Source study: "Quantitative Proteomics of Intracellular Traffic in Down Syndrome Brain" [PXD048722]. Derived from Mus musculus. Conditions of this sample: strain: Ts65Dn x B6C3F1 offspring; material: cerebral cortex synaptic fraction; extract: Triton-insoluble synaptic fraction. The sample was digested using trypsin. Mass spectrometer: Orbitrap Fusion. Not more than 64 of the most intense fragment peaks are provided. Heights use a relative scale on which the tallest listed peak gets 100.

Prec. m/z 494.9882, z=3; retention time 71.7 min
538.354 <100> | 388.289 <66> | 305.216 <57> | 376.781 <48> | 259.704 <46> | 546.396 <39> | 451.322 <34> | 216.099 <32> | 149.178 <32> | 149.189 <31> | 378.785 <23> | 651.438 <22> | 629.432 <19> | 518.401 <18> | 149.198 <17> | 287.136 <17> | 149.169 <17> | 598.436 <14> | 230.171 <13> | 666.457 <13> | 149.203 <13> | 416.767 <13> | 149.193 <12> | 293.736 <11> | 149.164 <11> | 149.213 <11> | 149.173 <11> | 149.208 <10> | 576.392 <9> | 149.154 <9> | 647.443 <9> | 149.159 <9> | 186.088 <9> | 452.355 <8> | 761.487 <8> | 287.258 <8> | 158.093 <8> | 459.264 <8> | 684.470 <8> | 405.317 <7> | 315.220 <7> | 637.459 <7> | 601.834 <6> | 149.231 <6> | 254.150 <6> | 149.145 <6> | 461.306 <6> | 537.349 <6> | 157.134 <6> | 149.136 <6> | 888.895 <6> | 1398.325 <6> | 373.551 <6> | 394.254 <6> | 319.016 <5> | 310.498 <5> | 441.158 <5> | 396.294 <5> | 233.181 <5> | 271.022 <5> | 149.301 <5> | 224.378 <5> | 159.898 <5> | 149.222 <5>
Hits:
  K[TMTpro]LTNALSK[TMTpro] (fairly high)
PTMs: a TMTpro tag on K1 and a TMTpro tag on K8
Calculated monoisotopic mass: 1481.9427 Da
Precursor mass error: +0.1 ppm
Bond coverage: 6 of 7
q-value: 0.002
Organism: Mus musculus
Stretches of unproven order: K1-L2
What each peak is:
538.354 <100> y2 | 388.289 <66> unassigned | 305.216 <57> cleaved tag | 376.781 <48> unassigned | 259.704 <46> unassigned | 546.396 <39> b2 | 451.322 <34> y1 | 216.099 <32> unassigned | 149.178 <32> unassigned | 149.189 <31> unassigned | 378.785 <23> unassigned | 651.438 <22> y3 | 629.432 <19> b3-18 | 518.401 <18> a2 | 149.198 <17> unassigned | 287.136 <17> int(TNA) | 149.169 <17> unassigned | 598.436 <14> unassigned | 230.171 <13> unassigned | 666.457 <13> unassigned | 149.203 <13> unassigned | 416.767 <13> b5^2 | 149.193 <12> unassigned | 293.736 <11> unassigned | 149.164 <11> unassigned | 149.213 <11> unassigned | 149.173 <11> unassigned | 149.208 <10> unassigned | 576.392 <9> unassigned | 149.154 <9> unassigned | 647.443 <9> b3 | 149.159 <9> unassigned | 186.088 <9> unassigned | 452.355 <8> unassigned | 761.487 <8> b4 | 287.258 <8> unassigned | 158.093 <8> unassigned | 459.264 <8> unassigned | 684.470 <8> unassigned | 405.317 <7> a1 | 315.220 <7> b3-18^2 | 637.459 <7> unassigned | 601.834 <6> unassigned | 149.231 <6> unassigned | 254.150 <6> unassigned | 149.145 <6> unassigned | 461.306 <6> unassigned | 537.349 <6> unassigned | 157.134 <6> unassigned | 149.136 <6> unassigned | 888.895 <6> unassigned | 1398.325 <6> unassigned | 373.551 <6> unassigned | 394.254 <6> unassigned | 319.016 <5> unassigned | 310.498 <5> unassigned | 441.158 <5> unassigned | 396.294 <5> unassigned | 233.181 <5> unassigned | 271.022 <5> unassigned | 149.301 <5> unassigned | 224.378 <5> unassigned | 159.898 <5> unassigned | 149.222 <5> unassigned